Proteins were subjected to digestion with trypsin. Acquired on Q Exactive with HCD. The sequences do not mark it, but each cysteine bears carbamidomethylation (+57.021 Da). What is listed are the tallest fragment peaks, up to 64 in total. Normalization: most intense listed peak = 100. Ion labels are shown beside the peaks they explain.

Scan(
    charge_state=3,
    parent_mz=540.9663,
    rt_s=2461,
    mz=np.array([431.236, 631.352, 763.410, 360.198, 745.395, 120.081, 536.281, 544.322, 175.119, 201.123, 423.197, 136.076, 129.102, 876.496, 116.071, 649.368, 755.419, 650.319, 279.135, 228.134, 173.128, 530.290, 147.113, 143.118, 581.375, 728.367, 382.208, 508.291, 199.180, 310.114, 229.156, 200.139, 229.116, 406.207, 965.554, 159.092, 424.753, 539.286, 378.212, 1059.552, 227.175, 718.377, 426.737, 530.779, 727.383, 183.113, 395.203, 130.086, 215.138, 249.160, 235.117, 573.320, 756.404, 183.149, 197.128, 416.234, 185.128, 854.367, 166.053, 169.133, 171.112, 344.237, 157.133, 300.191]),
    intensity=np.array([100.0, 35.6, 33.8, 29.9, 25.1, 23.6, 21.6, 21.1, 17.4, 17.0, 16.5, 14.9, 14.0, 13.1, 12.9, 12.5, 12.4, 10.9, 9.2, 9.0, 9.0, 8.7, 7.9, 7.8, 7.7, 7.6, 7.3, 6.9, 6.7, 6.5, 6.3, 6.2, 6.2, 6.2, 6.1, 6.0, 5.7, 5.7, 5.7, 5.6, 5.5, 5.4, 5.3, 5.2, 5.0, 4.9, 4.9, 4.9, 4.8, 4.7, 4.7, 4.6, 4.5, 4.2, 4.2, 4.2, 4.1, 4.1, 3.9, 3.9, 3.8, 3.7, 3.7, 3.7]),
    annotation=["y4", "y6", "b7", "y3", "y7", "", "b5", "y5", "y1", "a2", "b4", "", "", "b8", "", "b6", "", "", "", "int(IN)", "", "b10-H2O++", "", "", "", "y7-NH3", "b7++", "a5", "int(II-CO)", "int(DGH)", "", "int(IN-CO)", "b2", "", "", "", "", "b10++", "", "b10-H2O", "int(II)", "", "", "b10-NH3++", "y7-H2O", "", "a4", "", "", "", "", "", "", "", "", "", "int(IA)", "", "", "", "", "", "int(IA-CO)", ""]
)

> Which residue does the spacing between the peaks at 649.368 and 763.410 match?
The residue mass of asparagine (N) is 114.043, which matches the gap of 114.042.

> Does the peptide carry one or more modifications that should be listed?
Nope.

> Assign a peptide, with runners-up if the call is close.
IDGHIININSIAGQR 99%

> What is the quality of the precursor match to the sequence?
The calculated value is m/z 540.9654, and the resulting error is +1.7 ppm.

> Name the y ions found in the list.
y1, y3, y4, y5, y6 and y7.

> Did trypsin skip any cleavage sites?
None were missed.

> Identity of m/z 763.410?
m/z 763.410 is labelled b7, which refers to the first 7 residues (IDGHIIN), charge 1+.